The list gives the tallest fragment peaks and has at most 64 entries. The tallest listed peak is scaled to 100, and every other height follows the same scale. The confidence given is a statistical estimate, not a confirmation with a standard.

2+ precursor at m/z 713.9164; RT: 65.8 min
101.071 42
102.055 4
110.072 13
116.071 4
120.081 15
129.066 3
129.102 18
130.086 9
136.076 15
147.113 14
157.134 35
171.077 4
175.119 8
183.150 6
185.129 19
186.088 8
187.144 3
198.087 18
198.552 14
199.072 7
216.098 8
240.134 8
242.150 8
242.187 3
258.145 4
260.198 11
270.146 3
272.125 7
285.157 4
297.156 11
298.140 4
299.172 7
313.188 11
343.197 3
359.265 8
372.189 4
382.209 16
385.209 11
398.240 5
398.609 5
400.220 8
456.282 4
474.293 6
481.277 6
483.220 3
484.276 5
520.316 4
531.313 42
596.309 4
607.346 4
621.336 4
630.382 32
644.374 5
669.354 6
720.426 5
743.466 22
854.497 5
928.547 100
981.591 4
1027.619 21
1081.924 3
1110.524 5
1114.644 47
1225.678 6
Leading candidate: ALQSVGQIVGDVLK (firm, 99%)
Elemental formula: C63H111N17O20 | Matched intensity: 75% | Cleavages seen: 11 of 13 | Order not shown by the fragments: A1-L2, G6-Q7
What each peak is: 147.11 is y1 +K, 260.20 is y2 +L, 359.27 is y3 +V, 474.29 is y4 +D, 531.31 is y5 +G, 630.38 is y6 +V, 743.47 is y7 +I, 928.55 is y9 +GQ, 1027.62 is y10 +V, 1114.64 is y11 +S, 185.13 is b2 +AL, 313.19 is b3 +Q, 400.22 is b4 +S, 129.10 is y1-H2O, 130.09 is y1-NH3, 242.19 is y2-H2O, 456.28 is y4-H2O, 854.50 is y8-NH3, 1225.68 is y12-NH3, 382.21 is b4-H2O, 481.28 is b5-H2O, 157.13 is a2, 186.09 is int. GQ, 198.09 is int. QS-H2O, 216.10 is int. QS, 242.15 is int. LQ, 272.13 is int. VGD, 285.16 is int. VGQ, 299.17 is int. GQI, 372.19 is int. QSVG, 385.21 is int. IVGD, 398.24 is int. VGQI, 101.07 is immonium Q

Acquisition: Sample source (organism): Schistosoma mansoni. Experimental condition: material: esophageal fragment; time: adult, 45 days after mouse infection. Digest: trypsin.